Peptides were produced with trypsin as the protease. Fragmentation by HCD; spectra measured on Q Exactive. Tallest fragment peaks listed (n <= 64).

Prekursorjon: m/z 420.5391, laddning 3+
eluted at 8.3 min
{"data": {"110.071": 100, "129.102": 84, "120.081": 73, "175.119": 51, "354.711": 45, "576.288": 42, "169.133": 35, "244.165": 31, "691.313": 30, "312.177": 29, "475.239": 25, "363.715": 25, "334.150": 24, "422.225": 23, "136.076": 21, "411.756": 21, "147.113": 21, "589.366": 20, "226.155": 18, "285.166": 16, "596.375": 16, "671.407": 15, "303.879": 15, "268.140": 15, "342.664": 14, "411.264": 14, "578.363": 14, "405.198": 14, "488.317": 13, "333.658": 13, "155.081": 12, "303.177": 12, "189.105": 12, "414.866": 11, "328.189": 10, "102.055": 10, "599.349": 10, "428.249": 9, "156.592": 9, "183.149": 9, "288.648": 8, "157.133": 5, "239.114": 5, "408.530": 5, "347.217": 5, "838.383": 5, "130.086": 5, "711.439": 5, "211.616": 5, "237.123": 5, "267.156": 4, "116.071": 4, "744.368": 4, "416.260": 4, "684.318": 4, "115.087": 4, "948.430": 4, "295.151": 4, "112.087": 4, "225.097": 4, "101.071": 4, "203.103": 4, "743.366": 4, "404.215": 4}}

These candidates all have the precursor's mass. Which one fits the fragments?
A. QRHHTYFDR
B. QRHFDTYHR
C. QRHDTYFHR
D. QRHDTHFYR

Answer: B (QRHFDTYHR). b and y ions with a match: 5 for A, 14 for B, 8 for C and 5 for D.

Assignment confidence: almost certain
Interpreted peaks: 175.119 -> y1 | 312.177 -> y2 | 156.592 -> y2^2+ | 475.239 -> y3 | 576.288 -> y4 | 288.648 -> y4^2+ | 691.313 -> y5 | 838.383 -> y6 | 285.166 -> b2 | 422.225 -> b3 | 211.616 -> b3^2+ | 684.318 -> b5 | 342.664 -> b5^2+ | 948.430 -> b7 | 295.151 -> y2-NH3 | 267.156 -> b2-H2O | 268.140 -> b2-NH3 | 404.215 -> b3-H2O | 405.198 -> b3-NH3 | 203.103 -> b3-NH3^2+ | 333.658 -> b5-H2O^2+ | 334.150 -> b5-NH3^2+ | 101.071 -> a1 | 414.866 -> prec-NH3^3+ | 110.071 -> immonium H | 112.087 -> immonium R-NH3 | 120.081 -> immonium F | 136.076 -> immonium Y